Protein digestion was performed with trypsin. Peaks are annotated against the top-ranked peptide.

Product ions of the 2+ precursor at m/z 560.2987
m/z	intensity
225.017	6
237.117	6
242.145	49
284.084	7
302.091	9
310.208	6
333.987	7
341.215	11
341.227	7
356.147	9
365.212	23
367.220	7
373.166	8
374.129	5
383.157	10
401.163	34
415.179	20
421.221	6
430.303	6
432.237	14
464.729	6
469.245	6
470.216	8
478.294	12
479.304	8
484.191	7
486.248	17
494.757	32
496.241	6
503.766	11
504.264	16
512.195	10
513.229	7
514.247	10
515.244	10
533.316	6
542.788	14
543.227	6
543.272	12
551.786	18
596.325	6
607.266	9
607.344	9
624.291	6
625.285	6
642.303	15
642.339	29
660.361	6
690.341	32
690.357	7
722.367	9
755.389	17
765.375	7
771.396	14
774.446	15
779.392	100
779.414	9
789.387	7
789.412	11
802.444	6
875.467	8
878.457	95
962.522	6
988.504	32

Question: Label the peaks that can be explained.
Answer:
mz,ion
365.212,y3 +KFA
478.294,y4 +I
607.344,y5 +E
722.367,y6 +D
779.392,y7 +G
878.457,y8 +V
503.766,y9++ +Q
242.145,b2 +LQ
341.215,b3 +V
642.303,b6 +GDE
755.389,b7 +I
988.504,y9-H2O
494.757,y9-H2O++
496.241,b5-NH3
624.291,b6-H2O
625.285,b6-NH3
551.786,parent-NH3++
401.163,internal VGDE
415.179,internal GDEI

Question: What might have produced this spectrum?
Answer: LQVGDEIKFA
ID confidence: 0.99

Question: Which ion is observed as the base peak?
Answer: The peak at m/z 779.392 comes from y7, that is, the last 7 residues (GDEIKFA), charge 1+.

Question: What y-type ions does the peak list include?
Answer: y3, y4, y5, y6, y7, y8 and y9.

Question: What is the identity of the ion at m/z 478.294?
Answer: The annotation at m/z 478.294 is y4, which stands for the last 4 residues (IKFA), charge 1+.

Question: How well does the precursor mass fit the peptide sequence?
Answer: By calculation the m/z is 560.3059, which means an error of -12.8 ppm.